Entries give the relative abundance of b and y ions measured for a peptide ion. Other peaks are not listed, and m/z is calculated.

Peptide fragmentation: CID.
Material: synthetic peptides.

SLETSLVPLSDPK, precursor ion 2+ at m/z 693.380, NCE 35
244.166 [70] <y2>
330.166 [30] <b3>
359.193 [30] <y3>
431.214 [50] <b4>
446.225 [20] <y4>
518.246 [50] <b5>
559.309 [10] <y5>
593.322 [110] <y11^2>
631.330 [210] <b6>
649.864 [10] <y12^2>
656.361 [999] <y6>
730.398 [330] <b7>
755.430 [559] <y7>
868.514 [210] <y8>
940.535 [20] <b9>
955.546 [130] <y9>
1027.567 [40] <b10>
1056.594 [150] <y10>
1142.594 [70] <b11>
1185.636 [40] <y11>

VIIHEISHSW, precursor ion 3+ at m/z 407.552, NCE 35
205.097 [60] <y1>
213.160 [80] <b2>
292.129 [30] <y2>
379.677 [80] <y6^2>
448.206 [20] <y7^2>
463.303 [30] <b4>
465.264 [20] <b8^2>
504.749 [999] <y8^2>
508.780 [30] <b9^2>
516.220 [30] <y4>
561.291 [130] <y9^2>
758.347 [10] <y6>

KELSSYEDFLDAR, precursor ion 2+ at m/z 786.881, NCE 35
246.156 [340] <y2>
258.145 [40] <b2>
354.682 [20] <b6^2>
361.183 [60] <y3>
368.685 [40] <y6^2>
371.229 [80] <b3>
433.206 [10] <y7^2>
458.261 [50] <b4>
474.267 [60] <y4>
476.717 [10] <b8^2>
545.293 [60] <b5>
550.251 [20] <b9^2>
558.254 [30] <y9^2>
601.770 [20] <y10^2>
606.793 [20] <b10^2>
621.336 [569] <y5>
658.312 [70] <y11^2>
664.306 [60] <b11^2>
699.825 [40] <b12^2>
708.356 [100] <b6>
722.833 [70] <y12^2>
736.362 [280] <y6>
837.399 [100] <b7>
865.405 [300] <y7>
952.426 [380] <b8>
1028.468 [300] <y8>
1099.494 [80] <b9>
1115.500 [390] <y9>
1202.532 [500] <y10>
1212.578 [90] <b10>
1315.616 [500] <y11>
1327.605 [999] <b11>
1398.642 [80] <b12>
1444.659 [290] <y12>

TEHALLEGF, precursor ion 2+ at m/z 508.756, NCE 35
166.086 [360] <y1>
223.108 [559] <y2>
352.150 [190] <y3>
368.156 [30] <b3>
397.706 [20] <b7^2>
426.217 [390] <b8^2>
439.194 [50] <b4>
465.234 [250] <y4>
552.278 [320] <b5>
578.318 [30] <y5>
649.356 [20] <y6>
665.362 [539] <b6>
786.414 [20] <y7>
794.404 [999] <b7>
851.426 [460] <b8>

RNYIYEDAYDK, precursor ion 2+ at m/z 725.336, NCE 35
262.140 [140] <y2>
425.203 [130] <y3>
434.215 [30] <b3>
477.719 [20] <b7^2>
496.240 [549] <y4>
547.299 [170] <b4>
594.770 [20] <b9^2>
611.267 [170] <y5>
710.362 [160] <b5>
740.310 [50] <y6>
839.405 [260] <b6>
903.373 [120] <y7>
954.432 [999] <b7>
1016.457 [20] <y8>
1025.469 [410] <b8>
1179.520 [20] <y9>
1188.532 [400] <b9>
1293.563 [40] <y10>
1303.559 [490] <b10>

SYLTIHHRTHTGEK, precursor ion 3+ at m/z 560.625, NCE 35
251.103 [120] <b2>
364.187 [20] <b3>
414.720 [20] <y7^2>
434.225 [10] <y4>
465.234 [30] <b4>
483.249 [80] <y8^2>
504.772 [10] <b8^2>
551.779 [110] <y9^2>
555.296 [50] <b9^2>
608.321 [70] <y10^2>
623.826 [10] <b10^2>
658.845 [480] <y11^2>
672.331 [20] <y6>
715.377 [999] <b6>
767.381 [150] <b13^2>
796.918 [20] <y13^2>

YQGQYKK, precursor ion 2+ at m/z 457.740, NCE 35
147.113 [70] <y1>
275.208 [150] <y2>
292.129 [330] <b2>
349.151 [40] <b3>
376.208 [70] <y6^2>
384.687 [10] <b6^2>
438.271 [70] <y3>
477.209 [40] <b4>
566.330 [30] <y4>
623.351 [999] <y5>
640.273 [50] <b5>
751.410 [70] <y6>
768.367 [60] <b6>

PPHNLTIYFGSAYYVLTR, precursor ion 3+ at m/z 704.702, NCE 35
276.167 [280] <y2>
326.195 [20] <y5^2>
330.677 [40] <b6^2>
332.172 [40] <b3>
387.219 [40] <b7^2>
389.251 [180] <y3>
407.727 [60] <y6^2>
443.245 [60] <y7^2>
446.215 [120] <b4>
468.751 [100] <b8^2>
486.761 [60] <y8^2>
488.319 [240] <y4>
515.272 [60] <y9^2>
542.285 [140] <b9^2>
559.299 [100] <b5>
570.795 [160] <b10^2>
588.806 [140] <y10^2>
614.311 [300] <b11^2>
649.830 [400] <b12^2>
651.382 [400] <y5>
660.346 [120] <b6>
670.338 [120] <y11^2>
726.880 [20] <y12^2>
731.362 [260] <b13^2>
773.430 [220] <b7>
812.893 [400] <b14^2>
814.446 [759] <y6>
833.946 [60] <y14^2>
862.428 [380] <b15^2>
885.483 [80] <y7>
890.967 [140] <y15^2>
918.970 [999] <b16^2>
936.494 [240] <b8>
959.497 [40] <y16^2>
969.493 [200] <b17^2>
972.515 [80] <y8>
1008.023 [20] <y17^2>
1029.536 [180] <y9>
1083.562 [60] <b9>
1140.584 [40] <b10>
1176.605 [60] <y10>

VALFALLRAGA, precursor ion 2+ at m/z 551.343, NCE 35
171.113 [20] <b2>
218.114 [130] <y3>
284.197 [70] <b3>
374.215 [450] <y4>
409.748 [30] <y8^2>
431.265 [70] <b4>
442.789 [230] <b8^2>
466.290 [250] <y9^2>
478.308 [290] <b9^2>
487.299 [280] <y5>
501.808 [110] <y10^2>
502.302 [160] <b5>
506.819 [999] <b10^2>
600.383 [170] <y6>
615.386 [250] <b6>
671.420 [180] <y7>
728.471 [360] <b7>
818.488 [140] <y8>
884.572 [549] <b8>
931.572 [80] <y9>
955.609 [180] <b9>
1002.609 [10] <y10>
1012.630 [20] <b10>